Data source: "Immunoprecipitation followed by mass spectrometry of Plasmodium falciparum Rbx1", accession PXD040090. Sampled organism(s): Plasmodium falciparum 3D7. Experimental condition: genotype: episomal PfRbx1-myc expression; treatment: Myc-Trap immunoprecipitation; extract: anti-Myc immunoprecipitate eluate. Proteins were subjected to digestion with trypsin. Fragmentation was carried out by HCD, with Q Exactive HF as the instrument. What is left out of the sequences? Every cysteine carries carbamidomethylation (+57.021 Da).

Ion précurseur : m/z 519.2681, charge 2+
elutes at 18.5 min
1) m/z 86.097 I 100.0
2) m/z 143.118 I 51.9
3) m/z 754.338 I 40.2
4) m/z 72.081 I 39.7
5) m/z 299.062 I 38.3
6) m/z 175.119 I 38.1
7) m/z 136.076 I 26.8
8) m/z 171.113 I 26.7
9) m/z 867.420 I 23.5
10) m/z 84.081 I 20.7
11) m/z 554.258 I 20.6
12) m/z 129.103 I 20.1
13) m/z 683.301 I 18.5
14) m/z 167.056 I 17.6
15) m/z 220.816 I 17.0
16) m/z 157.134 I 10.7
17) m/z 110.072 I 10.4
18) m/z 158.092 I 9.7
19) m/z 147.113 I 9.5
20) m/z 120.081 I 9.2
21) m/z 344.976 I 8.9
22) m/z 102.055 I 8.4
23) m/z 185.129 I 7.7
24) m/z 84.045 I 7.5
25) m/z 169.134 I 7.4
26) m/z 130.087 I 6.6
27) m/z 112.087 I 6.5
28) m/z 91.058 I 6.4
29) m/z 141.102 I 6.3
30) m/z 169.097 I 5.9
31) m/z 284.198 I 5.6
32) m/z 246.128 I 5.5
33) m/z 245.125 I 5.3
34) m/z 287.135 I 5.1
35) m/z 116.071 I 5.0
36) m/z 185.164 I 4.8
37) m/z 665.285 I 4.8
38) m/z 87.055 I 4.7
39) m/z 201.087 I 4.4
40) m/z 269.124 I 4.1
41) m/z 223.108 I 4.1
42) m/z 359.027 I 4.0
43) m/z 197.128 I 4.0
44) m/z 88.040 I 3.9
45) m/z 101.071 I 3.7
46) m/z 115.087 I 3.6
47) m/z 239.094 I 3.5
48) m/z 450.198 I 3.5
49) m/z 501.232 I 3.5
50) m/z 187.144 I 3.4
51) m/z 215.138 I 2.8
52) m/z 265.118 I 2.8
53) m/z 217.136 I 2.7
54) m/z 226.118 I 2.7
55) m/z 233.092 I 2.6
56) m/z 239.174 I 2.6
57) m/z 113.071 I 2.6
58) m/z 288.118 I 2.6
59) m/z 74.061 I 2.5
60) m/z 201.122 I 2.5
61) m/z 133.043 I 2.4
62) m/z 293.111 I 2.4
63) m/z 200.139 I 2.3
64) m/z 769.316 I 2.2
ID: AVIAESYER (very strong)
Modifications: none | Molecular formula: C45H72N12O16 | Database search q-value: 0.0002 | Measured neutral mass: 1036.522 Da | Residues the ladder does not order: A1-V2, S6-E8
Fragment assignments: 72.081 imm. V; 84.045 imm. E-H2O; 86.097 imm. L/I; 102.055 imm. E; 112.087 imm. R-NH3; 136.076 imm. Y; 143.118 a2; 157.134 internal IA-CO; 158.092 y1-NH3; 171.113 b2; 175.119 y1; 185.129 internal IA; 201.087 internal AE; 284.198 b3; 287.135 y2-NH3; 288.118 internal AES; 450.198 y3-NH3; 554.258 y4; 665.285 y5-H2O; 683.301 y5; 754.338 y6; 867.420 y7